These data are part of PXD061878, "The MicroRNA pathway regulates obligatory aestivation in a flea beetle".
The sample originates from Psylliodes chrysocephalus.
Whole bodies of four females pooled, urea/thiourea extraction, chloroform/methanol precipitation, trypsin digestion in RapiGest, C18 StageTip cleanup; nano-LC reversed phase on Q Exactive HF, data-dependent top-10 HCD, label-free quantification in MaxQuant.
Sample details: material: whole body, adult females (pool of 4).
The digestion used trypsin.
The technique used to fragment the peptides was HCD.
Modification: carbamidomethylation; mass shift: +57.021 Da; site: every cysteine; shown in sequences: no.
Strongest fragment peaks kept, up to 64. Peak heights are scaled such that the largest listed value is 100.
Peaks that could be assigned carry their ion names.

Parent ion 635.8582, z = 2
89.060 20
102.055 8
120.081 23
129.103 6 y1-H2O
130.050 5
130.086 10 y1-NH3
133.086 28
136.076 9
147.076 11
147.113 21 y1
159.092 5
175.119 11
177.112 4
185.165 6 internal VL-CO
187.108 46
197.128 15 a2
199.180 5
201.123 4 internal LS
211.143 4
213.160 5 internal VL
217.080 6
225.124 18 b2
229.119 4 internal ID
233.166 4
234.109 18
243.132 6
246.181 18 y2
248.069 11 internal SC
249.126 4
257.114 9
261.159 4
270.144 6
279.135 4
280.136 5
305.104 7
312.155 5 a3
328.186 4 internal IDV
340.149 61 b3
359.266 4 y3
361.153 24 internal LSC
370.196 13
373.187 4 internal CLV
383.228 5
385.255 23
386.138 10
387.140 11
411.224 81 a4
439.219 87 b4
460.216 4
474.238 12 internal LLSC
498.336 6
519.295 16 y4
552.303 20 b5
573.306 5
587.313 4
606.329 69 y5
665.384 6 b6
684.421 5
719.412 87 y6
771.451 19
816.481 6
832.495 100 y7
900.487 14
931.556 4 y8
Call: [-17.0265]-QIDVLLSCLVK (99%)
Modifications: cyclisation to pyroglutamate on the N-terminus | Calculated mass: 1269.7003 Da | Share of listed intensity explained: 65% | Cleavages seen: 9 of 10 | Taxon: Psylliodes chrysocephalus | Precursor neutral mass: 1269.702 Da